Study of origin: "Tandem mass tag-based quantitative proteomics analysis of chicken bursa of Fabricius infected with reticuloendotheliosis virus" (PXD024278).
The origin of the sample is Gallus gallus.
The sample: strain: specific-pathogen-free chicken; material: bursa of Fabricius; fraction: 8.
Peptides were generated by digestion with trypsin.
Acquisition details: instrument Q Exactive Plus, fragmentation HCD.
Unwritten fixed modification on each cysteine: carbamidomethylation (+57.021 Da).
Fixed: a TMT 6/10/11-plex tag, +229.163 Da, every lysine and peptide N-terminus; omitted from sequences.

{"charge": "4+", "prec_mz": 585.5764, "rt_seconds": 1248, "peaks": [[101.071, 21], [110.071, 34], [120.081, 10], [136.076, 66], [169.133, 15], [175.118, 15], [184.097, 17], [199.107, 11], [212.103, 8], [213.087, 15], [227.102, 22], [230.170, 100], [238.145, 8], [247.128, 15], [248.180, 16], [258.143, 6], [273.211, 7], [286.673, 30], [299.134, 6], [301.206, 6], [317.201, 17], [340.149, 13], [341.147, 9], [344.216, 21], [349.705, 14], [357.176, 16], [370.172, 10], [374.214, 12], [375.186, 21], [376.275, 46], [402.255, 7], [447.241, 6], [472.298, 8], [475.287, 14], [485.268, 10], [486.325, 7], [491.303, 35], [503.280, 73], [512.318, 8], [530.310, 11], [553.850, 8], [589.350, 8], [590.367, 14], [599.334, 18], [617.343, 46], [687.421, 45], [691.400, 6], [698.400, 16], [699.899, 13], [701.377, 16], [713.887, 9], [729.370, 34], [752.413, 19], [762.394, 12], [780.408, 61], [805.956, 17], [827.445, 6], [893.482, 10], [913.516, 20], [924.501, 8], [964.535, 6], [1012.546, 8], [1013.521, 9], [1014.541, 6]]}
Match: SWPEPDQKPEPVDK
Chance of being right: 0.99
Monoisotopic mass: 2338.2777 Da
Precursor mass error: -0.5 ppm
Share of listed intensity explained: 44%
Cleavages seen: 8 of 13
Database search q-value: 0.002
Ion assignments: 376.28 y1, 491.30 y2, 590.37 y3, 687.42 y4, 344.22 y4++, 913.52 y6, 805.96 y10++, 317.20 b1, 503.28 b2, 729.37 b4, 713.89 b8++, 691.40 y8-NH3++, 485.27 b2-H2O, 475.29 a2, 701.38 a4, 341.15 int PDQ, 698.40 int PDQK, 924.50 int PEPDQK, 101.07 immonium Q, 230.17 intact tag